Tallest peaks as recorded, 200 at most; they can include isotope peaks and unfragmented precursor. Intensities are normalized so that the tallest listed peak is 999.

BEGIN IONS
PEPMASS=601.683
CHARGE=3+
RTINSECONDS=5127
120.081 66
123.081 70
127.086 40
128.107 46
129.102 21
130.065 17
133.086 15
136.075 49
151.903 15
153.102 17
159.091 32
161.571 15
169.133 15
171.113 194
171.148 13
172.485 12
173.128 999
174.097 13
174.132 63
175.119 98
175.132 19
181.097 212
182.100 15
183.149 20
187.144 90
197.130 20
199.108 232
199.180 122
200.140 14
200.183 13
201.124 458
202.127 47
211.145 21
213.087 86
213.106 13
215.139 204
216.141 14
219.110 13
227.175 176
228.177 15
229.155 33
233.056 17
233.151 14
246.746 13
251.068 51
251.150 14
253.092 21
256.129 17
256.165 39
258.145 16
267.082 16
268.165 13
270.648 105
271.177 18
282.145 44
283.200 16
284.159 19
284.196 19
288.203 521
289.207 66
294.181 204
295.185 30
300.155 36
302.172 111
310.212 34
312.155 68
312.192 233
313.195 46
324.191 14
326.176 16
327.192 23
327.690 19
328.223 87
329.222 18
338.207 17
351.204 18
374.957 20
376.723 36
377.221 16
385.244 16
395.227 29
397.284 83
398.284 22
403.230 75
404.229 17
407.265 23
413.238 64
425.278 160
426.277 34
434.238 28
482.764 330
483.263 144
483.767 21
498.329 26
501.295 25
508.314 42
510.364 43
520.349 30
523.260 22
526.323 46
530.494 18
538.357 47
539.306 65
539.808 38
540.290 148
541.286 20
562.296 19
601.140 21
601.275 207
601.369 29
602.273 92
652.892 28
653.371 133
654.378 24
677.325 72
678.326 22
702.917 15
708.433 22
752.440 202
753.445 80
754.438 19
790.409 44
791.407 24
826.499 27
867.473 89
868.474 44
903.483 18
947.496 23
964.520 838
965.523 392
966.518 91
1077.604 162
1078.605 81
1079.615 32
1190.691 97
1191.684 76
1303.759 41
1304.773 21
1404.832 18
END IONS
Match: SITPTLLLPDVLHDLR
ID confidence: confident
Modified residues: none
Monoisotopic mass: 1802.0302 Da
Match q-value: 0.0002
Residues whose order the peaks leave open: S1-I2
Explained peaks: 175.119 (y1 +R), 288.203 (y2 +L), 403.230 (y3 +D), 540.290 (y4 +H), 270.648 (y4 2+), 653.371 (y5 +L), 327.192 (y5 2+), 752.440 (y6 +V), 376.723 (y6 2+), 867.473 (y7 +D), 434.238 (y7 2+), 964.520 (y8 +P), 482.764 (y8 2+), 1077.604 (y9 +L), 539.306 (y9 2+), 1190.691 (y10 +L), 1303.759 (y11 +L), 1404.832 (y12 +T), 702.917 (y12 2+), 501.295 (y13 3+ +P), 201.124 (b2 +SI), 302.172 (b3 +T), 271.177 (y2-NH3), 523.260 (y4-NH3), 947.496 (y8-NH3), 284.159 (b3-H2O), 708.433 (b7-H2O), 173.128 (a2), 171.113 (TP-CO internal), 181.097 (TP-H2O internal), 183.149 (LP-CO internal), 187.144 (IT-CO internal), 197.130 (IT-H2O internal), 199.108 (TP internal), 199.180 (LL-CO internal), 211.145 (LP internal), 213.087 (PD internal), 215.139 (IT internal), 227.175 (LL internal), 251.150 (LH internal), 253.092 (HD internal), 282.145 (TPT-H2O internal), 294.181 (ITP-H2O internal), 300.155 (TPT internal), 310.212 (TLL-H2O internal), 312.155 (PDV internal), 312.192 (ITP internal), 328.223 (TLL internal), 413.238 (ITPT internal), 425.278 (PTLL internal), 538.357 (PTLLL internal), 562.296 (PDVLH internal), 677.325 (PDVLHD internal), 174.132 (a2 isotope), 182.100 (TP-H2O internal isotope), 200.183 (LL-CO internal isotope), 202.127 (b2 isotope), 216.141 (IT internal isotope), 228.177 (LL internal isotope), 289.207 (y2 isotope), 295.185 (ITP-H2O internal isotope), 313.195 (ITP internal isotope), 327.690 (y5 2+ isotope), 426.277 (PTLL internal isotope), 483.263 (y8 2+ isotope), 483.767 (y8 2+ 2nd isotope), 539.808 (y9 2+ isotope), 654.378 (y5 isotope), 678.326 (PDVLHD internal isotope), 753.445 (y6 isotope), 868.474 (y7 isotope), 965.523 (y8 isotope), 966.518 (y8 2nd isotope), 1078.605 (y9 isotope), 1079.615 (y9 2nd isotope), 1304.773 (y11 isotope)

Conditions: Proteins were subjected to digestion with trypsin.